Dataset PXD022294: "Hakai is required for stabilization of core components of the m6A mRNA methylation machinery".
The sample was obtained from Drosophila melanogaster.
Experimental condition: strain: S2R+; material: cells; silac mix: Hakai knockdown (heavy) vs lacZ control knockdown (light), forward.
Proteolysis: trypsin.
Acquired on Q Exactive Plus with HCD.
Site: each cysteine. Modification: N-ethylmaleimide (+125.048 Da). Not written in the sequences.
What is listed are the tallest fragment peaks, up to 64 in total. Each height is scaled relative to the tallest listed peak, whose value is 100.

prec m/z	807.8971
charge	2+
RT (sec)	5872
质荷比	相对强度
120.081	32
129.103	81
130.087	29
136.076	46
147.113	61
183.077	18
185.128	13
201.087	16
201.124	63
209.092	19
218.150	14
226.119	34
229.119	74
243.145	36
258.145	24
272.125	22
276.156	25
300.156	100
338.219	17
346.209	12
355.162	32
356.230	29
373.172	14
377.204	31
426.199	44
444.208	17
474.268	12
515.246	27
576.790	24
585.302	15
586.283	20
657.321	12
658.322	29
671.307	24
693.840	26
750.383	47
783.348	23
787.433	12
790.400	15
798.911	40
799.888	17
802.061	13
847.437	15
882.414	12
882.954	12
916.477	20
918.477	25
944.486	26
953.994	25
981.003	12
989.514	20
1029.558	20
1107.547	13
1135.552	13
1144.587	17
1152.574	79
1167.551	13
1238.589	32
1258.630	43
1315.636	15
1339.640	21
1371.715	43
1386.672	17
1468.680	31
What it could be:
- DIAYPLRDYMTEK | 99%
Modified residues: none | Share of listed intensity explained: 53% | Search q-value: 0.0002 | Neutral mass: 1613.780 Da
What each peak is: y1 +K at 147.113 | y2 +E at 276.156 | y3 +T at 377.204 | y5 +YM at 671.307 | y9 at 1152.574 | y9++ at 576.790 | y10 +Y at 1315.636 | y10++ at 658.322 | y11 +A at 1386.672 | y11++ at 693.840 | y12++ +I at 750.383 | b2 +DI at 229.119 | b3 +A at 300.156 | b8 at 944.486 | b9 +Y at 1107.547 | b10 +M at 1238.589 | b11 +T at 1339.640 | b12 +E at 1468.680 | y1-H2O at 129.103 | y1-NH3 at 130.087 | y2-H2O at 258.145 | y9-NH3 at 1135.552 | a2 at 201.124 | int IA at 185.128 | immonium Y at 136.076
Probably mixed in: NKLNDLEEALQQAK (2+, m/z 807.43): y2 at 218.150 | b2 at 243.145 | y3 at 346.209 | b3 at 356.230 | y4 at 474.268 | b5 at 585.302 | y7 at 787.433 | y8 at 916.477 | y9 at 1029.558 | y10 at 1144.587 | y11 at 1258.630 | y12 at 1371.715